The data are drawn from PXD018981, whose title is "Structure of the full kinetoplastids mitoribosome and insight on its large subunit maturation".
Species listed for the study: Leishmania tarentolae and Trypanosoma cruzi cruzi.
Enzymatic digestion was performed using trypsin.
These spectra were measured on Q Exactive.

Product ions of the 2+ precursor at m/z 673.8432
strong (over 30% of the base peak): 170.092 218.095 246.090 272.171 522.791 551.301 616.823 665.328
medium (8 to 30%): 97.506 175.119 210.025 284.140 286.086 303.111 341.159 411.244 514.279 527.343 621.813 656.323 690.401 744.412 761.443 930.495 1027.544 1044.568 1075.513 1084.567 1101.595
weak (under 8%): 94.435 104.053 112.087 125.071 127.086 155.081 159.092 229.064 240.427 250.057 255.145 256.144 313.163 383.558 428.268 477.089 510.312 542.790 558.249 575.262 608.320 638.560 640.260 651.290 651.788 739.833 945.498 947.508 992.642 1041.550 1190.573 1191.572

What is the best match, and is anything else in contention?
NMGPWAYVRPR (0.99)

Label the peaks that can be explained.
immonium M 104.053 | immonium R-NH3 112.087 | GP-CO internal 127.086 | GP internal 155.081 | immonium W 159.092 | y(1) 175.119 | a(2) 218.095 | b(2)-NH3 229.064 | b(2) 246.090 | y(2)-NH3 255.145 | PW-CO internal 256.144 | y(2) 272.171 | PW internal 284.140 | b(3)-NH3 286.086 | b(3) 303.111 | GPW internal 341.159 | y(3)-NH3 411.244 | y(3) 428.268 | y(4)-NH3 510.312 | y(8)-NH3 2+ 514.279 | y(8) 2+ 522.791 | y(4) 527.343 | y(9)-NH3 2+ 542.790 | y(9) 2+ 551.301 | y(10) 2+ 616.823 | b(6)-NH3 640.260 | p-NH3 2+ 665.328 | y(5) 690.401 | y(6)-NH3 744.412 | y(6) 761.443 | y(7)-NH3 930.495 | y(7) 947.508 | y(8)-NH3 1027.544 | y(8) 1044.568 | b(9) 1075.513 | y(9)-NH3 1084.567 | y(9) 1101.595

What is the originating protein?
Putative 2-oxoglutarate dehydrogenase subunit (C3747_9g293, A0A2V2XGN7, Trypanosoma cruzi), residues 948 to 958 (not unique: other genes encoding it, 3).

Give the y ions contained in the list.
y1, y2, y3, y4, y5, y6, y7, y8, y9 and y10.

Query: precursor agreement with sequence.
Since the calculated m/z is 673.8430, the error works out to +0.4 ppm.